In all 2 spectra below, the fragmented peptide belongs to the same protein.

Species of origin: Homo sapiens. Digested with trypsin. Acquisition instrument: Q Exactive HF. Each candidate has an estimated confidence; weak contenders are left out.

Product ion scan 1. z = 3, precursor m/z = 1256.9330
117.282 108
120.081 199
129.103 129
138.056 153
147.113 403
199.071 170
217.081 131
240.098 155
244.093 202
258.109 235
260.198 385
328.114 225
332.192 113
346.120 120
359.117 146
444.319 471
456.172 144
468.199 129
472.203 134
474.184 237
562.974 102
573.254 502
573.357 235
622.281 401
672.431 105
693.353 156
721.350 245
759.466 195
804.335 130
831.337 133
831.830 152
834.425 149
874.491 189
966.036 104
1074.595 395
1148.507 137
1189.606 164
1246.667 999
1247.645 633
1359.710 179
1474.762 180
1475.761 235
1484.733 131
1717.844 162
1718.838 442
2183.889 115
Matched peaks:
* 147.11 = y1
* 260.20 = y2
* 444.32 = y4
* 573.36 = y5
* 672.43 = y6
* 759.47 = y7
* 874.49 = y8
* 1074.60 = y10
* 1246.67 = y12
* 1359.71 = y13
* 1474.76 = y14
* 1717.84 = y16
* 217.08 = b2
* 346.12 = b3
* 474.18 = b4
* 573.25 = b5
* 804.34 = b13++
* 129.10 = y1-H2O
* 199.07 = b2-H2O
* 328.11 = b3-H2O
* 456.17 = b4-H2O
* 831.34 = b14-NH3++
* 240.10 = internal-EQ-H2O
* 244.09 = internal-NE
* 258.11 = internal-EQ
* 359.12 = internal-NED
* 472.20 = internal-EQVD
* 120.08 = imm F
* 1475.76 = y14 M+1
Candidate peptides:
1. DTEQVDNWM[Oxidation]SKQEAFLLNEDLGDSLDSVEALLK: 0.99

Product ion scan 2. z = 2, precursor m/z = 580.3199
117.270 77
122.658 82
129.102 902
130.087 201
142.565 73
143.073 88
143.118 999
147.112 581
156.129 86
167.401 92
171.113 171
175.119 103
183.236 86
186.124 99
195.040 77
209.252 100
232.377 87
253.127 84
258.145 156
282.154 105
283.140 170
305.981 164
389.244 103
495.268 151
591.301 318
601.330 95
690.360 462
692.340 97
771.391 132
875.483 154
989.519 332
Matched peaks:
* 147.11 = y1
* 389.24 = y3
* 591.30 = y5
* 690.36 = y6
* 875.48 = y8
* 989.52 = y9
* 495.27 = y9++
* 171.11 = b2
* 771.39 = b8
* 129.10 = y1-H2O
* 130.09 = y1-NH3
* 258.15 = y2-H2O
* 143.12 = a2
* 186.12 = internal-GK
Candidate peptides:
1. GLNGKVSDLEK: 0.99

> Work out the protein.
Spectrin alpha chain, non-erythrocytic 1 (SPTAN1, Q13813).